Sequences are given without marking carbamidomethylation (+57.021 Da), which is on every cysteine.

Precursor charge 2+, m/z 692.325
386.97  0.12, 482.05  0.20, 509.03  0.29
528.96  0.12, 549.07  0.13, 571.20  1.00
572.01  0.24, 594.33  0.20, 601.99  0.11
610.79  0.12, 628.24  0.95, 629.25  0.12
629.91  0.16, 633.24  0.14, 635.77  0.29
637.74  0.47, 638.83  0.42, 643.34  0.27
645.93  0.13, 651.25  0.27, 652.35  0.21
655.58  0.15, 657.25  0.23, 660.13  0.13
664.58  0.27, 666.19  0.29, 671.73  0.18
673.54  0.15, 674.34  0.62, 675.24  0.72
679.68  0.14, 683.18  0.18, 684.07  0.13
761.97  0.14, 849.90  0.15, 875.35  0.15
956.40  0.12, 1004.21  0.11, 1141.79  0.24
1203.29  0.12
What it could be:
- IQ[+0.9840]HELEEAEER	0.50
- LQ[+0.9840]HELEEAEER	0.50
Fragment assignments (top candidate): [(571.20, "y9^2+"), (509.03, "b4"), (635.77, "y10^2+"), (683.18, "p-H2O^2+"), (875.35, "y7"), (633.24, "y5"), (1004.21, "y8")]

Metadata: Enzyme: trypsin. Fragmented using CID. The fragment scans are low resolution (about ±0.5 m/z).